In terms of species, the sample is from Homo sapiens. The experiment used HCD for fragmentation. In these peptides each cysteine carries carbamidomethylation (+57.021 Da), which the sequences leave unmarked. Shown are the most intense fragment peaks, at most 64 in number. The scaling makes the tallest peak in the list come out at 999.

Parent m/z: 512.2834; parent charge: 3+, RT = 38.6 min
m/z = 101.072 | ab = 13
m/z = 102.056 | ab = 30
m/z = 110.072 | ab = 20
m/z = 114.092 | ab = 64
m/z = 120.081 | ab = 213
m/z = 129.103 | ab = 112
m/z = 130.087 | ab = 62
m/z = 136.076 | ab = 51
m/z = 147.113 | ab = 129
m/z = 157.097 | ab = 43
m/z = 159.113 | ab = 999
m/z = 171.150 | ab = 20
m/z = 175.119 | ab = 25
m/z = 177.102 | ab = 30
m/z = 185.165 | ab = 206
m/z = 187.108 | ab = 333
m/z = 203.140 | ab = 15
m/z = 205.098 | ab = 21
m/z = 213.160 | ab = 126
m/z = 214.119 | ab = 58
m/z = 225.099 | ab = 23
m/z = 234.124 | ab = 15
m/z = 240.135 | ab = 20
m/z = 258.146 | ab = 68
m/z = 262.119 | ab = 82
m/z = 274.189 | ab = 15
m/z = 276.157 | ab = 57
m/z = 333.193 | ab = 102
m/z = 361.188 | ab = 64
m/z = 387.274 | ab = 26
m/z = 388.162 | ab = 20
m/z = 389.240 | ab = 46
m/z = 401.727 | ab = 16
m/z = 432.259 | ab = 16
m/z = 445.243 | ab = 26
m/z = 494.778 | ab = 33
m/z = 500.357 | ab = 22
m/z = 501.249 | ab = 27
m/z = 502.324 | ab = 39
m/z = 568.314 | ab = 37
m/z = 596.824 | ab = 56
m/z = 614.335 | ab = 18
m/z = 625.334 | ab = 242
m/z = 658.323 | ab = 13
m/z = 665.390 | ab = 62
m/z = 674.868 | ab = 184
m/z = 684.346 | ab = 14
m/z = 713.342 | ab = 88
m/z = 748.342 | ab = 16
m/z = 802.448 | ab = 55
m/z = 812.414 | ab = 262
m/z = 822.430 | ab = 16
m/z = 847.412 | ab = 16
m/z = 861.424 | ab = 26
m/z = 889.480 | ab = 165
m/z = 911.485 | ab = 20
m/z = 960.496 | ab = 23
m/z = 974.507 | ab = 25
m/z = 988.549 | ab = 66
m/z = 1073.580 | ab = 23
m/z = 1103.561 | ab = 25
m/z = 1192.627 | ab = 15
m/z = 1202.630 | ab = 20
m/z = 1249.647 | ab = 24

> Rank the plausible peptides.
SVVGGFVSHYLLEK [firm]

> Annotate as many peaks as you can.
147.113 y1 | 276.157 y2 | 389.240 y3 | 502.324 y4 | 665.390 y5 | 802.448 y6 | 401.727 y6²⁺ | 889.480 y7 | 445.243 y7²⁺ | 988.549 y8 | 494.778 y8²⁺ | 568.314 y9²⁺ | 596.824 y10²⁺ | 625.334 y11²⁺ | 674.868 y12²⁺ | 187.108 b2 | 129.103 y1-H2O | 130.087 y1-NH3 | 258.146 y2-H2O | 159.113 a2 | 157.097 int VG | 177.102 int GF-CO | 205.098 int GF | 214.119 int VGG | 225.099 int SH | 262.119 int GGF | 361.188 int VGGF | 388.162 int SHY | 501.249 int SHYL | 102.056 imm E | 110.072 imm H | 120.081 imm F | 136.076 imm Y

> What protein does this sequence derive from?
Unconventional myosin-VI (MYO6, Q9UM54), residues 219 to 232.